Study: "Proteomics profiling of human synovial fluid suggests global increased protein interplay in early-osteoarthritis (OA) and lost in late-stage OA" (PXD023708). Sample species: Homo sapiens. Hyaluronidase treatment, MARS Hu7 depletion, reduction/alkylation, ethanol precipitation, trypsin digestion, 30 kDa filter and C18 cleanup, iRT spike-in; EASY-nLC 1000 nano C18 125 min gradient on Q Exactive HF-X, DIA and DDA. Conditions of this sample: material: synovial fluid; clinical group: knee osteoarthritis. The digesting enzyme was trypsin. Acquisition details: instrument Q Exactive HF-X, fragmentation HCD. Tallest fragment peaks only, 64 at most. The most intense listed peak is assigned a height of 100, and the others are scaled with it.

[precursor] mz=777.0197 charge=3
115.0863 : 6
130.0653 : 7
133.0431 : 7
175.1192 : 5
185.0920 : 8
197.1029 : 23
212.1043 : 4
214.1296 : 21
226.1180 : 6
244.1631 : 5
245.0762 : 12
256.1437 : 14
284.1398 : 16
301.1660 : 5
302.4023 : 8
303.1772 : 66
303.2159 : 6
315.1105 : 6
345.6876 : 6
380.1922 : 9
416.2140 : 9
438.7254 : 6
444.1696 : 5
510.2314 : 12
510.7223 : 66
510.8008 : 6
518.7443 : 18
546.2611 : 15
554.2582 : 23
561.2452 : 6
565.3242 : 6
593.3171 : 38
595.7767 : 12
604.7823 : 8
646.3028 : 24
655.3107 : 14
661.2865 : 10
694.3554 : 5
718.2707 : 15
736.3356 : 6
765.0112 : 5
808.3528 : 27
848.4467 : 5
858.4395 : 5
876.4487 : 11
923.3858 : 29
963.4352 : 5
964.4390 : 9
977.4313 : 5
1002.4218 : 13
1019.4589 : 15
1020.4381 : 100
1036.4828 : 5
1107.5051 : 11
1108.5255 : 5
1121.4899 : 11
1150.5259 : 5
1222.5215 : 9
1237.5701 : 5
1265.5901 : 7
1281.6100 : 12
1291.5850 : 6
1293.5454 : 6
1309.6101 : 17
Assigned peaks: y1 (175.1192), y2 (303.1772), y4 (546.2611), y5 (661.2865), y6 (808.3528), y7 (923.3858), y8 (1020.4381), y8^2+ (510.7223), y9 (1121.4899), y9^2+ (561.2452), y10 (1222.5215), y11 (1293.5454), b2 (214.1296), b6 (593.3171), b7^2+ (345.6876), b8 (876.4487), b8^2+ (438.7254), b9 (1036.4828), b9^2+ (518.7443), b10 (1107.5051), b10^2+ (554.2582), b11^2+ (604.7823), b12 (1309.6101), b12^2+ (655.3107), y8-H2O (1002.4218), b2-NH3 (197.1029), b8-H2O (858.4395), b9-NH3 (1019.4589), b9-NH3^2+ (510.2314), b11-H2O^2+ (595.7767), b12-H2O (1291.5850), b12-H2O^2+ (646.3028), a6 (565.3242), a8 (848.4467), a12 (1281.6100), internal PQ (226.1180), internal PW-CO (256.1437), internal PW (284.1398), internal PGPQ (380.1922), internal PWC[+57.0215] (444.1696), internal PN[+0.9840]FDQD (718.2707), imm. C(cam) (133.0431)
Shortlist:
* GRPGPQPWC[+57.0215]ATTPN[+0.9840]FDQDQR | almost certain
Formula: C99H145N31O33S | Error: +1.3 ppm | Matched intensity: 84% | Bond coverage: 14 of 19 | Order not fixed by the main ion series: G1-R2, P3-Q6, Q17-D18